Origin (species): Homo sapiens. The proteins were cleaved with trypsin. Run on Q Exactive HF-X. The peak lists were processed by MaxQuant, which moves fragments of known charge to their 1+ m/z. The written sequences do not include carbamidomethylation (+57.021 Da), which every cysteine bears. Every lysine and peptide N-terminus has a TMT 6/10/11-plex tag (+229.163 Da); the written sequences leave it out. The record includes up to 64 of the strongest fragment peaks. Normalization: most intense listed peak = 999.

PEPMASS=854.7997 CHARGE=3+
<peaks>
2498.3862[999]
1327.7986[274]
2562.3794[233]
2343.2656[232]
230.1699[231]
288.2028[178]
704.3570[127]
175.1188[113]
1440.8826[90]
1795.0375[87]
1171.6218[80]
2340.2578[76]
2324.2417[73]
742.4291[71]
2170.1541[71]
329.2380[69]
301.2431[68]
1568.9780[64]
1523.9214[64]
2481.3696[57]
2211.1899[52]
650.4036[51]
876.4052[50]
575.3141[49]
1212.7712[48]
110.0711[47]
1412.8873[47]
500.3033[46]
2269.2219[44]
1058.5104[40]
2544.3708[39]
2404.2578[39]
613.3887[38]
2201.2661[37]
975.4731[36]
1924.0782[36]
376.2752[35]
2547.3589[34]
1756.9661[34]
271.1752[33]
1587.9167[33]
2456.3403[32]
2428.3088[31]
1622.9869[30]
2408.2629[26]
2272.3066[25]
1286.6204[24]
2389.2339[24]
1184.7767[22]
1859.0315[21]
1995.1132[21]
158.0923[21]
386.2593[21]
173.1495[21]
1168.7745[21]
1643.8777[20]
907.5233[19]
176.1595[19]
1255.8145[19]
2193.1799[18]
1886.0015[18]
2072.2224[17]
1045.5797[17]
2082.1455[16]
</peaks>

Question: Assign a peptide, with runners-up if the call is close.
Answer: VGNIEIKDLM[Oxidation]VGDEASELR (confidence 99%)

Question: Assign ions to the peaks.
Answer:
mz,ion
158.0923,y1-NH3
175.1188,y1
230.1699,intact tag
271.1752,y2-NH3
288.2028,y2
301.2431,a1
329.2380,b1
386.2593,b2
500.3033,b3
575.3141,y5
613.3887,b4
704.3570,y6
742.4291,b5
876.4052,y8
975.4731,y9
1058.5104,y10-CH4SO
1184.7767,a7
1212.7712,b7
1286.6204,y12-CH4SO
1327.7986,b8
1412.8873,a9
1440.8826,b9
1523.9214,b10-CH4SO
1587.9167,b10
1622.9869,b11-CH4SO
1643.8777,y13-CH4SO
1756.9661,y14-CH4SO
1795.0375,b13-CH4SO
1859.0315,b13
1886.0015,y15-CH4SO
1924.0782,b14-CH4SO
1995.1132,b15-CH4SO
2082.1455,b16-CH4SO
2170.1541,y18-CH4SO
2211.1899,b17-CH4SO
2562.3794,parent